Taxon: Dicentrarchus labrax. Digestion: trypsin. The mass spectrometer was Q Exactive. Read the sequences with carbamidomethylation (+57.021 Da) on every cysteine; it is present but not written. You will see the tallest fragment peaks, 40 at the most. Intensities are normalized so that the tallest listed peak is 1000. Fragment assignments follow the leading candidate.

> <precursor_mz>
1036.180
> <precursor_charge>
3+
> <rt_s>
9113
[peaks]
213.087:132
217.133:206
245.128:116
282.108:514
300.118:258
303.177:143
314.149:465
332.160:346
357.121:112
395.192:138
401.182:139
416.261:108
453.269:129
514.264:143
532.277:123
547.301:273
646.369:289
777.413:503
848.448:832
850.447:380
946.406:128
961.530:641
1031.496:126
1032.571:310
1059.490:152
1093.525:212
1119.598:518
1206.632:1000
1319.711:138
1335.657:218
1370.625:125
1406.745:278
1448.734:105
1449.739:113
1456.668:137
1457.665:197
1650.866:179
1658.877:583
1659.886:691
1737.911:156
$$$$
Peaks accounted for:
mz,ion
1206.632,y12
848.448,y8
961.530,y9
1119.598,y11
777.413,y7
314.149,int(SPF-H2O)
332.160,int(SPF)
1032.571,y10
646.369,y6
1406.745,y14
547.301,y5
217.133,int(PF-CO)
1457.665,b13+i
1650.866,y16
1737.911,y17
1059.490,b10
303.177,y3
1319.711,y13
1456.668,b13
946.406,b9
1031.496,a10
532.277,int(PFSIS)
245.128,int(PF)
416.261,y4
Rank 1: LSDDDKTGNIFYSPFSISSALAMVMLGAR
Confidence: near certain
PTMs: none
Monoisotopic mass: 3105.5151 Da
Cleavages seen: 16 of 28
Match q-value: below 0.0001
Precursor neutral mass: 3105.518 Da
Probable co-eluting peptide: DPSLPLLELQDIMTSVSGR [z=2] - b2 213.087, b3 300.118, y8 850.447, y10 1093.525, y12 1335.657, y13 1448.734, y15 1658.877